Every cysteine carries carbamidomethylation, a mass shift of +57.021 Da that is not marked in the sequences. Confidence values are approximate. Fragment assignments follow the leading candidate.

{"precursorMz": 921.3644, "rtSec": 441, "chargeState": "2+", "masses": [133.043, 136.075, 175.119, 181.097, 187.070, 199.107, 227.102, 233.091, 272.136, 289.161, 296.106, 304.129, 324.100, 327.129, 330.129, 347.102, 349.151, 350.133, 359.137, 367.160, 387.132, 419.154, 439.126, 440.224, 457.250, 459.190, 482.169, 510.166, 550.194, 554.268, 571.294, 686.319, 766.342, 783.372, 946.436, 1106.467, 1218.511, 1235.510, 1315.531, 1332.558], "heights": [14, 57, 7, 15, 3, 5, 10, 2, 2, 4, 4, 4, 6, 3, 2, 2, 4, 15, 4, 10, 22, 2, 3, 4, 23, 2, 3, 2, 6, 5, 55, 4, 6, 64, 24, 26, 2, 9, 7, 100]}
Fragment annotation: y1 +R (175.119); y2 +N (289.161); y4 +PA (457.250); y5 +N (571.294); y6 +D (686.319); y7 +P (783.372); y8 +Y (946.436); y9 +C (1106.467); y10 +E (1235.510); y11 +P (1332.558); b2 +AD (187.070); b3 +Y (350.133); b4 +C (510.166); y2-NH3 (272.136); y4-NH3 (440.224); y5-NH3 (554.268); y7-NH3 (766.342); y11-NH3 (1315.531); a4 (482.169); internal-PE-CO (199.107); internal-PE (227.102); internal-YC-CO (296.106); internal-YC (324.100); internal-PDN (327.129); internal-CPE (387.132); internal-DYC (439.126); internal-YCPE (550.194); immonium C(cam) (133.043); immonium Y (136.075)
Hits: {"ADYCPECYPDNPANR": 0.99}
Modified residues: only the fixed ones
Precursor mass error: -0.1 ppm
Intensity explained: 91%
Cleavages seen: 12 of 14
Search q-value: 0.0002
Order not shown by the fragments: A1-D2, P12-A13

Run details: The peptides come from proteins digested with trypsin. Measurements were performed with Orbitrap Fusion Lumos as the instrument.